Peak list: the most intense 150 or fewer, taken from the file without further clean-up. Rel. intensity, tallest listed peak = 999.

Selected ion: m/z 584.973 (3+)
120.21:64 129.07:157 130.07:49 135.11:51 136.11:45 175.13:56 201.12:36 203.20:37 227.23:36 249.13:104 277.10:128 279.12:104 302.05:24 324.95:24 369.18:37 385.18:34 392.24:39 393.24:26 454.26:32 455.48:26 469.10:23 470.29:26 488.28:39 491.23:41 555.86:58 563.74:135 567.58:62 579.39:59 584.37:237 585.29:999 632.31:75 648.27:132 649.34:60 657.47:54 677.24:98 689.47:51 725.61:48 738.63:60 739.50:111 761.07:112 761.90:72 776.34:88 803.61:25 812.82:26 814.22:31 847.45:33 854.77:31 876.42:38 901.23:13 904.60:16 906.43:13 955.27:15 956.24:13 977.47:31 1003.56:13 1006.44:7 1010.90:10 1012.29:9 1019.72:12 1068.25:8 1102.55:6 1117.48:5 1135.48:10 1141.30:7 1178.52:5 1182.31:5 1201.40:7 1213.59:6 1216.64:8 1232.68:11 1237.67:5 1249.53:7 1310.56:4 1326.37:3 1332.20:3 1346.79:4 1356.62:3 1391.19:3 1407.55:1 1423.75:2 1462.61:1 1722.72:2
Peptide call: FEVKDLNMKPGM(+15.99)SLK (very high, 98%)
Modified residues: oxidation on M12
Matched intensity: 24%
Bonds covered: 8 of 14
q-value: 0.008
Species: Mus musculus
Observed mass: 1751.897 Da
Order taken from the database: L6-N7, P10-K15
Peak annotations: y1-H2O (129.07); y6 (648.27); b2 (277.10); a2 (249.13); y7 (776.34); F immonium (120.21); y10^2+ (567.58); y6 13C (649.34); y12^2+ (689.47); b9^3+ (369.18); y8^2+ (454.26); b8 (977.47); y14^2+ (803.61); y6^2+ (324.95); y11-NH3 (1232.68); y11 (1249.53); y10-NH3 (1117.48)

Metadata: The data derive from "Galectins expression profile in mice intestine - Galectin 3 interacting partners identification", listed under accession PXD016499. Biological source: Mus musculus. Recorded for this sample: strain: C57BL/6; material: jejunum enterocytes. Protein cleavage by trypsin. Note that fragmentation was by HCD. Expect fragment mass errors of up to 0.5 m/z.